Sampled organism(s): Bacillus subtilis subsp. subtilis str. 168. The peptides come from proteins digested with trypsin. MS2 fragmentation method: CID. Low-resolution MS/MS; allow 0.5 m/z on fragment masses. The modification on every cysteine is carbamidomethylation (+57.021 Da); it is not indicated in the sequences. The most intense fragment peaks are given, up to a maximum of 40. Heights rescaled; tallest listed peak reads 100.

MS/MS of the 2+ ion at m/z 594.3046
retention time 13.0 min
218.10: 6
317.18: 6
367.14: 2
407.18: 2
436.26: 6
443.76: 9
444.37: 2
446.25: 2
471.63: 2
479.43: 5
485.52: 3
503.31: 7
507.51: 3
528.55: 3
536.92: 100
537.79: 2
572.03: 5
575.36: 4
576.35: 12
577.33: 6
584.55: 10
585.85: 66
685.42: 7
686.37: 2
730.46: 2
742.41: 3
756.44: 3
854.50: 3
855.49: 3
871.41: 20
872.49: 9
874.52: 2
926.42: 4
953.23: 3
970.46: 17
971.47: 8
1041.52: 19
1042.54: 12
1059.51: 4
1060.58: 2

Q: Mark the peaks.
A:
mz,ion
218.10,y(2)
317.18,y(3)
443.76,y(8)^2
446.25,y(4)
503.31,y(5)
536.92,y(10)^2
685.42,b(6)
686.37,b(6)+i
730.46,y(7)
742.41,b(7)
854.50,b(8)-17
871.41,b(8)
872.49,b(8)+i
970.46,b(9)
971.47,b(9)+i
1041.52,b(10)
1042.54,b(10)+i

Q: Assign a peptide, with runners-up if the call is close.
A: DGERQVGEVAK (prob. 99%)